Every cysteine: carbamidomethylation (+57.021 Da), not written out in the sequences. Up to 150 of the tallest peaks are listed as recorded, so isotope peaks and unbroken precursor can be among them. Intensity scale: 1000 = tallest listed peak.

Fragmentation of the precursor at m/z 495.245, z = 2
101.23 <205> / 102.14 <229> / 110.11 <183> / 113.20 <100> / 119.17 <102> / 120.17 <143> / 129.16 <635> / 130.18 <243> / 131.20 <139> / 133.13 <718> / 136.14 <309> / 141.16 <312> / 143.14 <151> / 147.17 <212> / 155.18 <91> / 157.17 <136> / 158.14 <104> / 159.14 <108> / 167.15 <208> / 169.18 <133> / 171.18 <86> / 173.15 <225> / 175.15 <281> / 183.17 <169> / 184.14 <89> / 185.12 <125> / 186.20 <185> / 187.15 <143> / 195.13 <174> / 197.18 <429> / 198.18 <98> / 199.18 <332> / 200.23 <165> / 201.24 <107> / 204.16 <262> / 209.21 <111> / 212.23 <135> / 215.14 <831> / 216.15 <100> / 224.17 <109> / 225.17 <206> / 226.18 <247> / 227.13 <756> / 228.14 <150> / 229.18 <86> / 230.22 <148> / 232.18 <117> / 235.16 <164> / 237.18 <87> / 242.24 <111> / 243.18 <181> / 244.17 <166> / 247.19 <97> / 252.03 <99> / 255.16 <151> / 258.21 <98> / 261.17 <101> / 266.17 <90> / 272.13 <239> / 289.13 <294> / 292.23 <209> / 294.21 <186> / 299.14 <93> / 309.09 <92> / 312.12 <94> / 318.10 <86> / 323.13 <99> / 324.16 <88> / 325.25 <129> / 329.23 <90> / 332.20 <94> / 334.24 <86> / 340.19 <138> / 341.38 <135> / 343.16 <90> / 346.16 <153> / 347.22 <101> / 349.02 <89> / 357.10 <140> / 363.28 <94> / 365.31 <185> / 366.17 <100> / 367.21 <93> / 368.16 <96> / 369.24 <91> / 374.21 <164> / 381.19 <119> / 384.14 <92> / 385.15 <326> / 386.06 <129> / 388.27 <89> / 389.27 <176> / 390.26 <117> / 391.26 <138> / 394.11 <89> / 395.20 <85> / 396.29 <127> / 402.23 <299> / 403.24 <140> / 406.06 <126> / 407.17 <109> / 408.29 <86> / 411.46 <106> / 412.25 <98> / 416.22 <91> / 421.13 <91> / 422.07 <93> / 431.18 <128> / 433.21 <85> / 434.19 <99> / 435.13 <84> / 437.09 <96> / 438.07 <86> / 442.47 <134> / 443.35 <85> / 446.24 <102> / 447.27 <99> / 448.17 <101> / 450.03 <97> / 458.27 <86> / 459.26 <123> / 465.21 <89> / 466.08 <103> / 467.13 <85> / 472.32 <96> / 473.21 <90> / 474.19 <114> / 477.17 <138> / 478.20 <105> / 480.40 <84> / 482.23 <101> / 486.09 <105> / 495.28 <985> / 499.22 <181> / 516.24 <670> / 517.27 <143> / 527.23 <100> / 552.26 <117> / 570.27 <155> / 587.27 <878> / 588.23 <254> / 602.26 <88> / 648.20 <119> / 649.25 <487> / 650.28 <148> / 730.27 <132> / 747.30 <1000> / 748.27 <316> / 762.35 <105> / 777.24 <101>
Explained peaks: 175.15 -> y1+ | 215.14 -> a2+ | 243.18 -> b2+ | 289.13 -> y2+ | 385.15 -> b3-H2O+ | 402.23 -> y3+ | 474.19 -> b4+ | 516.24 -> y4+ | 517.27 -> y4+ isotope | 587.27 -> y5+ | 747.30 -> y6+ | 748.27 -> y6+ isotope
Peptide: ELCANINR
How sure: 99%
Monoisotopic mass: 988.4760 Da; Backbone bonds with an ion: 6 of 7

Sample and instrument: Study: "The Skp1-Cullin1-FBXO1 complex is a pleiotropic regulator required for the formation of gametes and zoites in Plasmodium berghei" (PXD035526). The sample is from Plasmodium berghei anka. The study examines the role of the SKP1/Cullin1/FBXO1 E3 ubiquitin ligase complex across Plasmodium berghei development. These runs are anti-HA co-immunoprecipitations of HA-tagged complex components (for example RBX1, SKP1, FBXO1, FBXL2, CDPK1) from purified gametocytes or ookinetes, compared with untagged wild-type controls, to identify interacting proteins. Experimental condition: strain: ANKA; extract: anti-HA co-immunoprecipitation. Fragment tolerance: 0.5 m/z.